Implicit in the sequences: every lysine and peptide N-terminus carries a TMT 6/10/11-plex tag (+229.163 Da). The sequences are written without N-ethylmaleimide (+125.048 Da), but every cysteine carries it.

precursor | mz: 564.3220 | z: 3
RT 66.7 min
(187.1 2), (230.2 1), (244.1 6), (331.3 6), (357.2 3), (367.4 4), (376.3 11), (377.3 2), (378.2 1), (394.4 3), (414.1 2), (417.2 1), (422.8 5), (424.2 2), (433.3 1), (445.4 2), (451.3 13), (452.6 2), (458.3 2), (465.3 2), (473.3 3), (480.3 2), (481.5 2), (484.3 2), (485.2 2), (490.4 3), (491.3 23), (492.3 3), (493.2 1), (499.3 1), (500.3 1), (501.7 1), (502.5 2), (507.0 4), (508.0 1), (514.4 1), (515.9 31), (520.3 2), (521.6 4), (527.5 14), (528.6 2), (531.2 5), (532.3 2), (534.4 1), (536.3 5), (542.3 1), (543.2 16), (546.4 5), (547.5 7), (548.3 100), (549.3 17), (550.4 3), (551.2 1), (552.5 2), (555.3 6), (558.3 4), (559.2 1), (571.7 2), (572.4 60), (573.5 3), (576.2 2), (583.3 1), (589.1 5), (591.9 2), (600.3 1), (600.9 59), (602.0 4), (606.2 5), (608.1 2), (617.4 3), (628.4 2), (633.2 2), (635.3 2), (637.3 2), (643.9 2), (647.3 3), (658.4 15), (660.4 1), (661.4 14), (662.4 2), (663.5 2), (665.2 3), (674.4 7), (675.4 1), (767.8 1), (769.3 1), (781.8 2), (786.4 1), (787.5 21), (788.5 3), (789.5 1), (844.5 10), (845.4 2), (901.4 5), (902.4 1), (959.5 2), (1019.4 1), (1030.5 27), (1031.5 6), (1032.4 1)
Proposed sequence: AIEMLGGELGS[+27.9949]K
Assignment confidence: probable, 90%
Monoisotopic mass: 1689.9377 Da
Precursor mass error: +3.8 ppm
Intensity explained: 71%
Bonds covered: 9 of 11
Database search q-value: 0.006
From protein: Fumarate hydratase, mitochondrial (Fh, P97807)
Taxon: Mus musculus
Interpreted peaks: 548.3 = y3, 572.4 = b9^2, 600.9 = b10^2, 515.9 = b8^2, 1030.5 = b8, 491.3 = y2, 787.5 = b5, 549.3 = y3 iso1, 543.2 = b3, 658.4 = b11^2, 661.4 = y4, 451.3 = b7^2, 376.3 = y1, 844.5 = b6, 674.4 = b4, 1031.5 = b8 iso1, 901.4 = b7, 422.8 = b6^2, 788.5 = b5 iso1, 473.3 = y2-18, 492.3 = y2 iso1, 424.2 = y6^2, 845.4 = b6 iso1, 662.4 = y4 iso1, 377.3 = y1 iso1, 675.4 = b4 iso1, 902.4 = b7 iso1

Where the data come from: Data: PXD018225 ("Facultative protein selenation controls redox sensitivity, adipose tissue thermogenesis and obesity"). This sample is of Mus musculus origin. The study developed a mass spectrometric method to detect selenium incorporated into proteins in place of sulfur, focusing on thermogenic adipose tissue in mice. It examined facultative selenocysteine incorporation at cysteine sites such as UCP1 C253 and the effect of dietary selenium supplementation. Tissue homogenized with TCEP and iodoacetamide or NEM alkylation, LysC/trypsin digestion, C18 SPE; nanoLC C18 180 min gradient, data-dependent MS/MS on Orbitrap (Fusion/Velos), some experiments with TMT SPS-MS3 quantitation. Protease: trypsin. Instrument: LTQ Orbitrap Velos (fragmentation by CID). Expect fragment mass errors of up to 0.5 m/z.